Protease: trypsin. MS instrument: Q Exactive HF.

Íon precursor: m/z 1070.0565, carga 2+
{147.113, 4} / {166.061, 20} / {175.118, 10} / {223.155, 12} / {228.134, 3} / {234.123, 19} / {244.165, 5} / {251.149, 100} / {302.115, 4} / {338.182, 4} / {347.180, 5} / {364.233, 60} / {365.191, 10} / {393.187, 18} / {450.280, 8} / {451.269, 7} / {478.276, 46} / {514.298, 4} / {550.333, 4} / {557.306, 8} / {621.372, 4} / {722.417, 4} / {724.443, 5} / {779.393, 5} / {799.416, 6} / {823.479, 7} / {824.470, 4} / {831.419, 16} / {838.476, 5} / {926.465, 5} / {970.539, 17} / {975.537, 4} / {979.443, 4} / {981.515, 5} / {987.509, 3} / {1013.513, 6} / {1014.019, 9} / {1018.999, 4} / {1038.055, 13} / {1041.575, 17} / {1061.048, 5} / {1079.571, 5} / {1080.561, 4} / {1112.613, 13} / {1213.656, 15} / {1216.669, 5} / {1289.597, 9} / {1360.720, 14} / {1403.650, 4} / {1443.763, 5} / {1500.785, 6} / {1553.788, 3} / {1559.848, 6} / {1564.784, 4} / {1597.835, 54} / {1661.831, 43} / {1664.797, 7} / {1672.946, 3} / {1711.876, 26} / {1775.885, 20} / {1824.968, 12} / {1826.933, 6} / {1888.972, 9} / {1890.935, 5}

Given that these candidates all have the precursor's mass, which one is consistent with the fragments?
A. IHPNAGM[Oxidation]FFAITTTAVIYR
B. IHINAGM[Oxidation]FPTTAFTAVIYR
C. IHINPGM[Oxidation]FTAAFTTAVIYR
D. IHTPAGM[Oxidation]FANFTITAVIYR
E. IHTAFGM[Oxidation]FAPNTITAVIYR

C

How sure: 99%
What each peak is: y1 (175.12); y2 (338.18); y3 (451.27); y4 (550.33); y5 (621.37); y6 (722.42); y7 (823.48); y8 (970.54); y9 (1041.58); y10 (1112.61); y11 (1213.66); y12 (1360.72); y14 (1564.78); y15 (1661.83); y15++ (831.42); y16 (1775.89); y17 (1888.97); y18++ (1013.51); b2 (251.15); b3 (364.23); b4 (478.28); b7 (779.39); b8 (926.47); y13-CH4SO (1443.76); y14-CH4SO (1500.79); y15-CH4SO (1597.84); y15-CH4SO++ (799.42); y16-CH4SO (1711.88); y17-CH4SO (1824.97); y18-CH4SO++ (981.52); a2 (223.16); a4 (450.28); precursor-CH4SO++ (1038.06); precursor-H2O++ (1061.05); int(IN) (228.13); int(PGM[Oxidation]) (302.12); int(HIN) (365.19); y18++ 13C (1014.02)